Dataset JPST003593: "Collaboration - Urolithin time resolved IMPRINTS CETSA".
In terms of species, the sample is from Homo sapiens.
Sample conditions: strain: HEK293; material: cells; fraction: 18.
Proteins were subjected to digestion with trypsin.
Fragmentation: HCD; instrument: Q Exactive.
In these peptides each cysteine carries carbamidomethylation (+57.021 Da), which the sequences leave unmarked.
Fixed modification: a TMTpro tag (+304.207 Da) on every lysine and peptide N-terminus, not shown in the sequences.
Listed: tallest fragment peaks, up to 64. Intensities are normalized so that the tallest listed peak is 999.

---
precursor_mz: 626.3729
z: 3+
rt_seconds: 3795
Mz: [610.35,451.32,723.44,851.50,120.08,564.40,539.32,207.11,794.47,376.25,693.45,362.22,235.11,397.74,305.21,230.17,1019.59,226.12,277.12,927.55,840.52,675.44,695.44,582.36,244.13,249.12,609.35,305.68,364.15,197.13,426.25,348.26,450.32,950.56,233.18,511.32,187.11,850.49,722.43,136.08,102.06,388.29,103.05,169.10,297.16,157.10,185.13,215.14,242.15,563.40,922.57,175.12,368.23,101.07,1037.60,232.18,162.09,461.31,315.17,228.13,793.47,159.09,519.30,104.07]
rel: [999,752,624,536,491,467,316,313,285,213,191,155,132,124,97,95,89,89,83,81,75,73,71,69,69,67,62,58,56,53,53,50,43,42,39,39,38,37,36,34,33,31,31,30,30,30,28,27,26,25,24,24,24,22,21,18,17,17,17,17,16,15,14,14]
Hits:
* AYALAGVSFEIK - very high, 99%
Modifications: only the fixed ones; Chemical formula: C76[13C]14H143N15[15N]4O23; Theoretical neutral mass: 1876.0955 Da; Intensity explained: 86%; Cleavages seen: 11 of 11; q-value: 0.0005; Measured neutral mass: 1876.097 Da
Matched peaks: 102.06 is imm(E) | 120.08 is imm(F) | 136.08 is imm(Y) | 157.10 is internal-GV | 169.10 is internal-VS-H2O | 185.13 is internal-AL | 187.11 is internal-VS | 207.11 is internal-YA-CO | 226.12 is internal-GVS-H2O | 228.13 is internal-AGV | 235.11 is internal-YA | 242.15 is internal-LAG | 244.13 is internal-GVS | 249.12 is internal-FE-CO | 277.12 is internal-FE | 305.21 is whole tag | 315.17 is internal-AGVS | 348.26 is a1+ | 364.15 is internal-SFE | 376.25 is b1+ | 451.32 is y1+ | 511.32 is a2+ | 539.32 is b2+ | 564.40 is y2+ | 582.36 is a3+ | 610.35 is b3+ | 675.44 is y3-H2O+ | 693.45 is y3+ | 695.44 is a4+ | 723.44 is b4+ | 794.47 is b5+ | 840.52 is y4+ | 851.50 is b6+ | 922.57 is a7+ | 927.55 is y5+ | 950.56 is b7+ | 1019.59 is b8-H2O+ | 1037.60 is b8+